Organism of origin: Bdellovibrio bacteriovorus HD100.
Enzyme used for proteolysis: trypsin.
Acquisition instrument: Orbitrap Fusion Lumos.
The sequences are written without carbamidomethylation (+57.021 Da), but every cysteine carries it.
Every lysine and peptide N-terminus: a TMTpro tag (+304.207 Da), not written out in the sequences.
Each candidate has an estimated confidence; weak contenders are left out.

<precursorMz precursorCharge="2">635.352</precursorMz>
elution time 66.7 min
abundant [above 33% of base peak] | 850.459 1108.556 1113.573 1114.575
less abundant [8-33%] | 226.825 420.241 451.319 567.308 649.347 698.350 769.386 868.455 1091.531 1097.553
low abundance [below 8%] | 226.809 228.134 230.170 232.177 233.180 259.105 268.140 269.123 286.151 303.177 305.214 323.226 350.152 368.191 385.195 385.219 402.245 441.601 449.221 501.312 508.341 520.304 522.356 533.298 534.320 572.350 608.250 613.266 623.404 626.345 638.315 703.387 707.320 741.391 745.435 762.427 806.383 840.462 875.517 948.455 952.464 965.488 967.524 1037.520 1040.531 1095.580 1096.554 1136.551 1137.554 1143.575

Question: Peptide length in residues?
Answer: 8 residues.

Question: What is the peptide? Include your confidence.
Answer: DFMAVVQR, confident, 99%

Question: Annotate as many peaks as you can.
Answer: y2-NH3 = 286.15 | y2 = 303.18 | intact tag = 305.21 | int(FMA) = 350.15 | y3-NH3 = 385.22 | y3 = 402.25 | b1 = 420.24 | int(FMAV) = 449.22 | y4 = 501.31 | b2 = 567.31 | y5 = 572.35 | p-H2O²⁺ = 626.35 | b3 = 698.35 | y6 = 703.39 | a4 = 741.39 | b4 = 769.39 | a5 = 840.46 | y7 = 850.46 | b5 = 868.46 | b6 = 967.52 | b7 = 1095.58

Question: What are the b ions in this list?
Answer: b1, b2, b3, b4, b5, b6 and b7.